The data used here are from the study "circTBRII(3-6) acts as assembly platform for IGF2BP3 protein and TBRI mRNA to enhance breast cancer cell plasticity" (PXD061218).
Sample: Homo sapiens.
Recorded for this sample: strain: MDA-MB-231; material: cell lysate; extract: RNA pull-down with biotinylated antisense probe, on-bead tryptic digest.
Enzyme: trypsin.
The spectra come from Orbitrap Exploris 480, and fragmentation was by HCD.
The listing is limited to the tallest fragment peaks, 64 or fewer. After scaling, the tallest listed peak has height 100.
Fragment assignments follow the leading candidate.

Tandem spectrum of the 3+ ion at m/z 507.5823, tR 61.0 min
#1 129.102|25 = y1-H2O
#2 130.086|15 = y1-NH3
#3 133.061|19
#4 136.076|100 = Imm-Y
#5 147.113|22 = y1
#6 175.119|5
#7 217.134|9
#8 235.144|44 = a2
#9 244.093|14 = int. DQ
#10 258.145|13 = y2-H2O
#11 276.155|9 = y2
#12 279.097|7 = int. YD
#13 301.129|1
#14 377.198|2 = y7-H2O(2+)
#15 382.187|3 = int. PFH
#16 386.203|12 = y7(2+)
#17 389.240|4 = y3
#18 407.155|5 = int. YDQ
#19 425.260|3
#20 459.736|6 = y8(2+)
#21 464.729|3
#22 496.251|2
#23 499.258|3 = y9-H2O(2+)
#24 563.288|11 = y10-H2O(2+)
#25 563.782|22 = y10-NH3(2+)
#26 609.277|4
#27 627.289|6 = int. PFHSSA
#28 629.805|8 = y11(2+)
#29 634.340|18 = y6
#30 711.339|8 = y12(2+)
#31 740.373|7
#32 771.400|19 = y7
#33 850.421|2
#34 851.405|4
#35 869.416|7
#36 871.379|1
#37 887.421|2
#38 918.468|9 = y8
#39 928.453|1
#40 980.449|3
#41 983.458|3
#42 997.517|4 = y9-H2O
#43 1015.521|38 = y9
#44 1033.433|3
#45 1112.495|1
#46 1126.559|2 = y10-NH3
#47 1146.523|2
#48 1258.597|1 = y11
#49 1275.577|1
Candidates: {"VYDQPFHSSALEK": "very strong"}
PTMs: none; Calculated mass: 1519.7307 Da; Explained intensity: 84%; Cleavages seen: 9 of 12; Taxon: Homo sapiens; Precursor neutral mass: 1519.725 Da